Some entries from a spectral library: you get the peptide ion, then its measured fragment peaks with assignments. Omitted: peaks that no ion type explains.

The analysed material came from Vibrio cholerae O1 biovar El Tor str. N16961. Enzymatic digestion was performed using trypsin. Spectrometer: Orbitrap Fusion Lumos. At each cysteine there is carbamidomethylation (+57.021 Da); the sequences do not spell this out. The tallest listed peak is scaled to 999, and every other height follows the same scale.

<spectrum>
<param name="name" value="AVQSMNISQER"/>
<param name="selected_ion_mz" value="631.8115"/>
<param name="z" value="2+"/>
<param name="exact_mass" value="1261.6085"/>
<data>
  <peak mass="101.071" int="212" ion="imm(Q)"/>
  <peak mass="104.053" int="27" ion="imm(M)"/>
  <peak mass="143.118" int="432" ion="a2+"/>
  <peak mass="171.113" int="213" ion="b2+"/>
  <peak mass="175.119" int="122" ion="y1+"/>
  <peak mass="188.103" int="21" ion="QS-CO internal"/>
  <peak mass="198.088" int="57" ion="QS-H2O internal"/>
  <peak mass="216.098" int="74" ion="QS internal"/>
  <peak mass="228.135" int="52" ion="VQ internal"/>
  <peak mass="246.090" int="26" ion="MN internal"/>
  <peak mass="299.172" int="132" ion="b3+"/>
  <peak mass="304.162" int="65" ion="y2+"/>
  <peak mass="368.193" int="73" ion="b4-H2O+"/>
  <peak mass="386.204" int="66" ion="b4+"/>
  <peak mass="432.221" int="89" ion="y3+"/>
  <peak mass="502.226" int="29" ion="y4-NH3+"/>
  <peak mass="519.253" int="570" ion="y4+"/>
  <peak mass="537.754" int="441" ion="y9-H2O++"/>
  <peak mass="546.762" int="22" ion="y9++"/>
  <peak mass="622.812" int="29" ion="precursor-H2O++"/>
  <peak mass="729.351" int="51" ion="y6-NH3+"/>
  <peak mass="744.374" int="23" ion="b7+"/>
  <peak mass="746.380" int="485" ion="y6+"/>
  <peak mass="860.399" int="21" ion="y7-NH3+"/>
  <peak mass="877.420" int="366" ion="y7+"/>
  <peak mass="946.447" int="48" ion="y8-H2O+"/>
  <peak mass="947.430" int="43" ion="y8-NH3+"/>
  <peak mass="964.452" int="999" ion="y8+"/>
  <peak mass="1074.498" int="52" ion="y9-H2O+"/>
  <peak mass="1075.486" int="159" ion="y9-NH3+"/>
  <peak mass="1092.511" int="400" ion="y9+"/>
</data>
</spectrum>
Probability correct: 99%

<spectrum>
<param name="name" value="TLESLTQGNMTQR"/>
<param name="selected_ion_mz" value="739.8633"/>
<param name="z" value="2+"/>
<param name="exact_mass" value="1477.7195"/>
<data>
  <peak mass="101.071" int="82" ion="imm(Q)"/>
  <peak mass="102.055" int="40" ion="imm(E)"/>
  <peak mass="173.129" int="41" ion="SL-CO internal"/>
  <peak mass="175.119" int="151" ion="y1+"/>
  <peak mass="187.144" int="925" ion="a2+"/>
  <peak mass="197.129" int="49" ion="b2-H2O+"/>
  <peak mass="199.071" int="63" ion="ES-H2O internal"/>
  <peak mass="201.124" int="39" ion="SL internal"/>
  <peak mass="215.139" int="519" ion="b2+"/>
  <peak mass="217.082" int="54" ion="ES internal"/>
  <peak mass="230.113" int="46" ion="TQ internal"/>
  <peak mass="243.135" int="83" ion="LE internal"/>
  <peak mass="303.179" int="68" ion="y2+"/>
  <peak mass="312.156" int="81" ion="LES-H2O internal"/>
  <peak mass="326.175" int="46" ion="b3-H2O+"/>
  <peak mass="330.167" int="37" ion="LES internal"/>
  <peak mass="344.184" int="134" ion="b3+"/>
  <peak mass="404.227" int="131" ion="y3+"/>
  <peak mass="413.203" int="176" ion="b4-H2O+"/>
  <peak mass="431.216" int="97" ion="b4+"/>
  <peak mass="526.289" int="50" ion="b5-H2O+"/>
  <peak mass="535.268" int="85" ion="y4+"/>
  <peak mass="649.312" int="99" ion="y5+"/>
  <peak mass="689.311" int="50" ion="y6-NH3+"/>
  <peak mass="706.331" int="538" ion="y6+"/>
  <peak mass="817.365" int="134" ion="y7-NH3+"/>
  <peak mass="834.389" int="400" ion="y7+"/>
  <peak mass="918.417" int="73" ion="y8-NH3+"/>
  <peak mass="935.437" int="999" ion="y8+"/>
  <peak mass="1048.521" int="229" ion="y9+"/>
  <peak mass="1117.543" int="45" ion="y10-H2O+"/>
  <peak mass="1118.533" int="52" ion="y10-NH3+"/>
  <peak mass="1135.555" int="515" ion="y10+"/>
  <peak mass="1246.589" int="76" ion="y11-H2O+"/>
  <peak mass="1264.598" int="420" ion="y11+"/>
</data>
</spectrum>
Probability correct: 90%

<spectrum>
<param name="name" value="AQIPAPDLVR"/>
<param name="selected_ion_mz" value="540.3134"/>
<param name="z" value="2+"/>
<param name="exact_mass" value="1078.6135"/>
<data>
  <peak mass="101.071" int="12" ion="imm(Q)"/>
  <peak mass="141.103" int="22" ion="PA-CO internal"/>
  <peak mass="169.097" int="31" ion="PA internal"/>
  <peak mass="172.108" int="14" ion="a2+"/>
  <peak mass="175.119" int="57" ion="y1+"/>
  <peak mass="183.077" int="145" ion="b2-NH3+"/>
  <peak mass="200.103" int="666" ion="b2+"/>
  <peak mass="211.144" int="11" ion="IP internal"/>
  <peak mass="213.086" int="16" ion="PD internal"/>
  <peak mass="300.181" int="21" ion="y5++"/>
  <peak mass="313.188" int="58" ion="b3+"/>
  <peak mass="326.173" int="15" ion="PDL internal"/>
  <peak mass="384.225" int="81" ion="y7++"/>
  <peak mass="387.273" int="50" ion="y3+"/>
  <peak mass="440.769" int="21" ion="y8++"/>
  <peak mass="599.352" int="99" ion="y5+"/>
  <peak mass="670.389" int="39" ion="y6+"/>
  <peak mass="750.418" int="17" ion="y7-NH3+"/>
  <peak mass="767.442" int="999" ion="y7+"/>
  <peak mass="880.527" int="119" ion="y8+"/>
</data>
</spectrum>
Probability correct: 99%